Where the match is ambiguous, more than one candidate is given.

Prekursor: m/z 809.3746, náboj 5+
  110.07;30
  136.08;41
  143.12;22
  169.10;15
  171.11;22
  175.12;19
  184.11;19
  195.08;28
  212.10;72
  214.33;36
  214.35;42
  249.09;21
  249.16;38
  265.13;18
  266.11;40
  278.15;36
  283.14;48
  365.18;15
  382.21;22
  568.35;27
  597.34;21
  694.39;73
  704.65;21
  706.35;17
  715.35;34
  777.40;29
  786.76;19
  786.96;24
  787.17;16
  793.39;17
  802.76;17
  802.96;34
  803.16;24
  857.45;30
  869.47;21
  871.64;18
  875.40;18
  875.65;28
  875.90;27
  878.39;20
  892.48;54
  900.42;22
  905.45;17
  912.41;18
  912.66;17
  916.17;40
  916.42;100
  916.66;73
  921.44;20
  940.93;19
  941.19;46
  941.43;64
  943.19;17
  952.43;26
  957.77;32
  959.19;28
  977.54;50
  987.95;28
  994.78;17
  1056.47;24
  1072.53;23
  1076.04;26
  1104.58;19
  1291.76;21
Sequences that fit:
1) NPAVYNFTHQGAGLNM[Oxidation]TVHSALDSDEQSHQAVTEAMR [highly likely]
Formula: C169H260N52O60S2
Theoretical neutral mass: 4041.8334 Da
Precursor mass error: +0.8 ppm
Matched intensity: 27%
Bond coverage: 10 of 36
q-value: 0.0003
Source protein: Unconventional myosin-Ig (MYO1G, B0I1T2)
Organism: Homo sapiens
Precursor neutral mass: 4041.837 Da
Order not fixed by the main ion series: N1-P2, Y5-Q10, G11-V18, S20-H29, V32-M36
Fragment annotation:
- imm. H, 110.07
- imm. Y, 136.08
- y1, 175.12
- a2, 184.11
- b2-NH3, 195.08
- b2, 212.10
- b3-H2O, 265.13
- b3-NH3, 266.11
- b3, 283.14
- b4-NH3, 365.18
- b4, 382.21
- y19^3+, 704.65
- y6, 706.35
- y7, 777.40
- y8, 905.45
- y27^3+, 957.77
- y18^2+, 987.95
- y19^2+, 1056.47

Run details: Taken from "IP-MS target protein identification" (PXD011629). Experimental condition: material: SDS-PAGE gel band of immunoprecipitate; treatment: immunoprecipitation with monoclonal antibody; extract: antibody pull-down, in-gel digest. Protease used: trypsin. Tandem mass spectra were obtained by HCD.